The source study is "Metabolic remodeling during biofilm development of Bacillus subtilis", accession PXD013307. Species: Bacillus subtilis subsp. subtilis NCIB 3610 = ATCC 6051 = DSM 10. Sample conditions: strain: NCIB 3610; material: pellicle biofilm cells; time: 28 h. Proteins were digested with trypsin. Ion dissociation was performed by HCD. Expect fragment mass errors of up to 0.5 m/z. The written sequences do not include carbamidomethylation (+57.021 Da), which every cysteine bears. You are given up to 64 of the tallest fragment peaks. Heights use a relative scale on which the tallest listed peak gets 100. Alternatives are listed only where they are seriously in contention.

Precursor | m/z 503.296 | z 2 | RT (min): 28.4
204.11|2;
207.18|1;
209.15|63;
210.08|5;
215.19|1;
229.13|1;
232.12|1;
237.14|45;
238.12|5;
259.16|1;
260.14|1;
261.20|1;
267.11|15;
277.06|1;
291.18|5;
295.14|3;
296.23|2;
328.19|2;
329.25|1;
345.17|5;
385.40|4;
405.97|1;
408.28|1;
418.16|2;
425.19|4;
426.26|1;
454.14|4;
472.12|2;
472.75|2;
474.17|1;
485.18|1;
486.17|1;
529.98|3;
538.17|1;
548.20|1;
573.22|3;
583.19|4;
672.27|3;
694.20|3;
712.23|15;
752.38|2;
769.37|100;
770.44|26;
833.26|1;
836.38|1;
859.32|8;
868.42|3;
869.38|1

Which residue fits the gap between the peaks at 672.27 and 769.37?
The residue mass of proline (P) is 97.05, which matches the gap of 97.10.

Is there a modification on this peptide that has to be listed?
No modifications to list.

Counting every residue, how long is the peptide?
Its length is 9 residues.

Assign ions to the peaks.
a_2 at 209.15, b_2 at 237.14, b_5(2+) at 267.11, y_3 at 345.17, y_7(2+) at 385.40, y_5 at 573.22, y_6 at 672.27, y_7-NH3 at 752.38, y_7 at 769.37, y_7 13C at 770.44, y_8 at 868.42, y_8 13C at 869.38

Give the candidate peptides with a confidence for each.
HVPVVEIGR [0.99]